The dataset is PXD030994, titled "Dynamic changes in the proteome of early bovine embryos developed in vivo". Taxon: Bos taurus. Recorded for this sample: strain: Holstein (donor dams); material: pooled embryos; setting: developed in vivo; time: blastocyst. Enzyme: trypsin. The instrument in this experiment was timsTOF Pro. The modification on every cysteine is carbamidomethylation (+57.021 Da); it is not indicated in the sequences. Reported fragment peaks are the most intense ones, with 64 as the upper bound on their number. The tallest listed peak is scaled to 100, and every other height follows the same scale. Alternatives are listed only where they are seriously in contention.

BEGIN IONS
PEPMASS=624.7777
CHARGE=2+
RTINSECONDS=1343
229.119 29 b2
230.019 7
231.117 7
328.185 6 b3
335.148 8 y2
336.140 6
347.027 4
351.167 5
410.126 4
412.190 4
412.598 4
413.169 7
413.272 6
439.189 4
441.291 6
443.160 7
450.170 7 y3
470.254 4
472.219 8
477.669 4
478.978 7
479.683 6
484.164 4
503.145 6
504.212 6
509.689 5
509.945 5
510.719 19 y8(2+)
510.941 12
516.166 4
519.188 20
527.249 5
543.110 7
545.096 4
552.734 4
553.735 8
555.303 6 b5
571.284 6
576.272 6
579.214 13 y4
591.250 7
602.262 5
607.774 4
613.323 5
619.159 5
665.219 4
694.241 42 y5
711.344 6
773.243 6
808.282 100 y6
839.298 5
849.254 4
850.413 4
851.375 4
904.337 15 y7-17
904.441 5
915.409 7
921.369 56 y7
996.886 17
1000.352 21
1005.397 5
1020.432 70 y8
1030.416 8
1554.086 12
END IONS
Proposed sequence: VEVLNDEDCR [99%]
Modifications: only the fixed ones
Theoretical neutral mass: 1247.5452 Da
Share of listed intensity explained: 52%
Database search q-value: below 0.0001
From protein: Nucleoredoxin (NXN, A6QLU8)
Residues: 294-303
Taxon: Bos taurus
Neutral mass: 1247.541 Da